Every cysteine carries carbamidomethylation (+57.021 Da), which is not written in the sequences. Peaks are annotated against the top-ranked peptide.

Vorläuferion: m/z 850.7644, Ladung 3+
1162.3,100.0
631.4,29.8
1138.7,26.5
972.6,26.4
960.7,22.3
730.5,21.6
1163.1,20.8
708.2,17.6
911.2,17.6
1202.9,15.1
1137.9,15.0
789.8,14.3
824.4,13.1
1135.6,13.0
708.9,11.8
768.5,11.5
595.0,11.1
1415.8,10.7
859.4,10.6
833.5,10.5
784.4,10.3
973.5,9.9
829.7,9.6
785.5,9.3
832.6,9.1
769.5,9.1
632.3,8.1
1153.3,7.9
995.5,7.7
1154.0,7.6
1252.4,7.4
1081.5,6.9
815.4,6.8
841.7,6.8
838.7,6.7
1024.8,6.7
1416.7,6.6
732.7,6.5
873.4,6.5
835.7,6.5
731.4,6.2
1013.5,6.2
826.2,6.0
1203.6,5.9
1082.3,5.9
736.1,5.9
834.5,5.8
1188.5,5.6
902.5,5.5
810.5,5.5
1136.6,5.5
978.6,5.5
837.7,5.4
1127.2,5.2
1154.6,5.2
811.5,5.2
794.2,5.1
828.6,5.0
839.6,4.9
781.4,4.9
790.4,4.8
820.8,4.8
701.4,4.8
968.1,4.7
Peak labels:
1162.3 → y19++
631.4 → y5
1138.7 → b10
972.6 → y8
960.7 → b16++
730.5 → y6
708.2 → b12++
911.2 → b15++
1202.9 → b20++
789.8 → b13++
1135.6 → y9
768.5 → b7
1415.8 → b12
859.4 → y7
973.5 → y8 iso1
632.3 → y5 iso1
995.5 → b9
1416.7 → b12 iso1
731.4 → y6 iso1
1013.5 → y16++
1136.6 → y9 iso1
978.6 → b9-NH3
Hits:
1) NIPTVNENLE[Methyl]NYYLEVNQLEK [90%]
Calculated mass: 2549.2649 Da
Precursor mass error: +2.5 ppm
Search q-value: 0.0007
Protein match: Lumican (LUM, P51884)
Location: 268-288
Observed mass: 2549.271 Da

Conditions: Species: Homo sapiens. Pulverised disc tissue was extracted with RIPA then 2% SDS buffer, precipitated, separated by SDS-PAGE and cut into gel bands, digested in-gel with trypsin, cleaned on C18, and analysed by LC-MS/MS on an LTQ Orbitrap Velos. Enzyme: trypsin. Precursors were fragmented using CID; instrument: LTQ Orbitrap Velos. MS2 resolution: low (0.5 m/z tolerance).